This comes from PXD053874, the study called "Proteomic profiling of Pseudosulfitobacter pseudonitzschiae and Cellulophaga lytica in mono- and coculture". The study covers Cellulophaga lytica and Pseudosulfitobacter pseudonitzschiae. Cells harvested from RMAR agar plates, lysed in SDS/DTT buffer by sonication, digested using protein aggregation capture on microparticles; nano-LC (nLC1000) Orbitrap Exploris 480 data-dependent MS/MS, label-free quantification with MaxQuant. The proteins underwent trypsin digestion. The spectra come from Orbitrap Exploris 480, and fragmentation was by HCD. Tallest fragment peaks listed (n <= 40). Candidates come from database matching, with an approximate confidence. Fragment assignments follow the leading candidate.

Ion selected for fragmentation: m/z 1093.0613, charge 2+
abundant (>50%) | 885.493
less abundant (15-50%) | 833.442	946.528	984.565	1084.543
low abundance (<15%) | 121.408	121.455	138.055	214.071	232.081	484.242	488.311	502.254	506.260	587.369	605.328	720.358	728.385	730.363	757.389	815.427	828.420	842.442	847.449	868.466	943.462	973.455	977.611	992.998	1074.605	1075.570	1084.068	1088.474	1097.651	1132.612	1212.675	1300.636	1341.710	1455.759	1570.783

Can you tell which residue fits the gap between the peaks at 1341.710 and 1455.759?
The residue matching the gap of 114.049 is asparagine (N), residue mass 114.043.

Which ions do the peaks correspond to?
m/z 484.242: b5-H2O
m/z 502.254: b5
m/z 587.369: y5
m/z 728.385: y13(2+)
m/z 730.363: b7
m/z 833.442: y15-H2O(2+)
m/z 842.442: y15(2+)
m/z 868.466: y8-NH3
m/z 885.493: y8
m/z 943.462: y17(2+)
m/z 973.455: b9
m/z 984.565: y9
m/z 992.998: y18(2+)
m/z 1084.068: precursor-H2O(2+)
m/z 1084.543: precursor-NH3(2+)
m/z 1088.474: b10
m/z 1097.651: y10
m/z 1212.675: y11
m/z 1300.636: b12
m/z 1341.710: y12
m/z 1455.759: y13
m/z 1570.783: y14

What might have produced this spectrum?
LSVSDLDNEDIVPNSGINRK (confidence 99%)